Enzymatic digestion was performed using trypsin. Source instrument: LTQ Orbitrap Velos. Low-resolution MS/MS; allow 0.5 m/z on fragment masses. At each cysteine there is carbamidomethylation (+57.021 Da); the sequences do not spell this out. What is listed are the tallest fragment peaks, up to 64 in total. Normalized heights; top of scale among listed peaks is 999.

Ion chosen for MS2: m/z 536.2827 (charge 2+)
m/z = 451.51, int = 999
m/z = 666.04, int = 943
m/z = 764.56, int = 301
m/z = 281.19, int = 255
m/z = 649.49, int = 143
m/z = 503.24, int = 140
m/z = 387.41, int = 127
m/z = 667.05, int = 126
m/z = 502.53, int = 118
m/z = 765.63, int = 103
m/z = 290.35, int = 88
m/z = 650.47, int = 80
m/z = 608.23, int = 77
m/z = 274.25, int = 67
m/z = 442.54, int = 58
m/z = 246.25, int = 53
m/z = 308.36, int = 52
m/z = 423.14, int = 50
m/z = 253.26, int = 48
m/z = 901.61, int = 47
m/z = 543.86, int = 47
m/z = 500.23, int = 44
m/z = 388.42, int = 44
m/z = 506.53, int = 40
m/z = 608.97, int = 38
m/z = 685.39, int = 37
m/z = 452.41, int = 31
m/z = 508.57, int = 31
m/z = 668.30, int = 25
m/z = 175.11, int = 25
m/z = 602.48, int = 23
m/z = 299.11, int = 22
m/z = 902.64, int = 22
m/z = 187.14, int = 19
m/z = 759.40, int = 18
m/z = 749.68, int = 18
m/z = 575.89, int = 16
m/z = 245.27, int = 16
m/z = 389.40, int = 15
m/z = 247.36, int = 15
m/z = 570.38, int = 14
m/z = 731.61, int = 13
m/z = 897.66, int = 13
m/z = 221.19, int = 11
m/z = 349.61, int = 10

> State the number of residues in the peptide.
It has 9 residues.

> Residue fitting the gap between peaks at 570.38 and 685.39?
A residue mass of 115.03, that of aspartate (D), matches the observed gap of 115.01.

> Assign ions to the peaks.
175.11: y1, 290.35: b3-H2O, 308.36: b3, 387.41: y3, 388.42: y3 M+1, 451.51: y7++, 502.53: y4, 570.38: b5, 649.49: y5, 650.47: y5 M+1, 685.39: b6, 764.56: y6, 765.63: y6 M+1, 897.66: b8, 901.61: y7, 902.64: y7 M+1

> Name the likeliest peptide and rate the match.
* GIHDFDVLR - very strong

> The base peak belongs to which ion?
Ion: y7++. m/z: 451.51. Corresponds to the last 7 residues (HDFDVLR), charge 2+.

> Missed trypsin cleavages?
Missed sites: 0.

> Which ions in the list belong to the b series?
b3, b5, b6 and b8.

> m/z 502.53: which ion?
m/z 502.53 corresponds to y4, i.e. the last 4 residues (DVLR), charge 1+.